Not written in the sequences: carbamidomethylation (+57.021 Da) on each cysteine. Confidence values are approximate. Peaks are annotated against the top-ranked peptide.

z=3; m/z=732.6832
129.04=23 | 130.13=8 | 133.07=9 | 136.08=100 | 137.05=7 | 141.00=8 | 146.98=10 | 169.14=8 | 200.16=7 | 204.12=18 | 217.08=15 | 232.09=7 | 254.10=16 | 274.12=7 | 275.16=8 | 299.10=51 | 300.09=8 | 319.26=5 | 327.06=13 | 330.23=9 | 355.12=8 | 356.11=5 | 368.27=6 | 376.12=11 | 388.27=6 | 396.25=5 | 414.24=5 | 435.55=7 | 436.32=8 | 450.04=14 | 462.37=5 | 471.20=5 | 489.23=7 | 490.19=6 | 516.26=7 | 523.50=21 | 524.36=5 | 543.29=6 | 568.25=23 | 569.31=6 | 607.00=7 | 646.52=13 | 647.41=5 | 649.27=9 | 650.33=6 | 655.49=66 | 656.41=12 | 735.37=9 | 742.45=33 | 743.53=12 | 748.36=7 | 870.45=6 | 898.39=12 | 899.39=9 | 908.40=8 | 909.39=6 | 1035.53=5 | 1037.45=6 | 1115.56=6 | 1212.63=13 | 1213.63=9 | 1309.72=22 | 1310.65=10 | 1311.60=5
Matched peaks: y1 (146.98) | y2 (275.16) | y3 (388.27) | y4 (516.26) | y6 (742.45) | y10 (1115.56) | y11 (1212.63) | y11^2 (607.00) | y12 (1309.72) | y12^2 (655.49) | b2 (327.06) | b3 (414.24) | b4 (543.29) | y1-H2O (129.04) | y12-H2O^2 (646.52) | b3-H2O (396.25) | a2 (299.10) | imm. Y (136.08) | y6 13C (743.53) | y11 13C (1213.63) | y12 13C (1310.65)
Peptide call: YYSELCAPPGNSDPEQLKK
Confidence: near certain
Alternatives: none in contention
Modifications: only the fixed ones
Chemical formula: C96H146N24O33S
Monoisotopic mass: 2195.0205 Da
Error: +3.3 ppm
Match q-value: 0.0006

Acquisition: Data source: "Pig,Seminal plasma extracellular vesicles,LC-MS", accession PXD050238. organism=Sus scrofa domesticus. Proteomics of seminal plasma extracellular vesicles from boars with extremely high or low sperm motility, to find protein biomarkers related to sperm motility. Twelve boars were studied, six per motility group. Conditions of this sample: strain: Yorkshire; material: seminal plasma extracellular vesicles; extract: ultracentrifugation-isolated vesicles, urea lysis, FASP trypsin digest. Protein cleavage by trypsin. The instrument in this experiment was Orbitrap Fusion; ions were fragmented by HCD. The fragment scans are low resolution (about ±0.5 m/z).